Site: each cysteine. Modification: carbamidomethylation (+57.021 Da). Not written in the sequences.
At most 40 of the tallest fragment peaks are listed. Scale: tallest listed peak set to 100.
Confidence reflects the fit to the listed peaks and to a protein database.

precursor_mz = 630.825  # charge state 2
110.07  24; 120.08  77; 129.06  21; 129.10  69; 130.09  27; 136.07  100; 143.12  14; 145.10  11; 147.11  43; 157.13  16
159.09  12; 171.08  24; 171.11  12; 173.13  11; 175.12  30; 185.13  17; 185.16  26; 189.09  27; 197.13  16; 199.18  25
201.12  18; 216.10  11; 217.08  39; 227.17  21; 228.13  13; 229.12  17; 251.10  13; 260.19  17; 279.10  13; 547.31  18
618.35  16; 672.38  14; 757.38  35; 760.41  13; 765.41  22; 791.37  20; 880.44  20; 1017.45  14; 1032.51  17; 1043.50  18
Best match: IDSCIHFAGLK (0.90)
Elemental formula: C56H89N15O16S
Calculated mass: 1259.6332 Da
Bonds covered: 4 of 10
Neutral mass: 1259.635 Da
Order not shown by the fragments: I1-D2, S3-I5, H6-G9
Explained peaks:
110.07  24 (imm. H); 120.08  77 (imm. F); 129.06  21 (?); 129.10  69 (y1-H2O); 130.09  27 (y1-NH3); 136.07  100 (?); 143.12  14 (?); 145.10  11 (?); 147.11  43 (y1); 157.13  16 (?)
159.09  12 (?); 171.08  24 (?); 171.11  12 (?); 173.13  11 (?); 175.12  30 (?); 185.13  17 (?); 185.16  26 (?); 189.09  27 (?); 197.13  16 (?); 199.18  25 (?)
201.12  18 (a2); 216.10  11 (?); 217.08  39 (?); 227.17  21 (?); 228.13  13 (?); 229.12  17 (b2); 251.10  13 (?); 260.19  17 (y2); 279.10  13 (?); 547.31  18 (?)
618.35  16 (?); 672.38  14 (y6); 757.38  35 (?); 760.41  13 (?); 765.41  22 (?); 791.37  20 (?); 880.44  20 (?); 1017.45  14 (?); 1032.51  17 (y9); 1043.50  18 (?)

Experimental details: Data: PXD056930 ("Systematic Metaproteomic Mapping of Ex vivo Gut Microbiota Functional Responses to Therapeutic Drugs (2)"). Experimental condition: organism: human gut metagenome; material: feces (ex vivo cultured gut microbiota). Proteolysis was carried out with trypsin. Fragmentation: HCD; instrument: Orbitrap Exploris 480.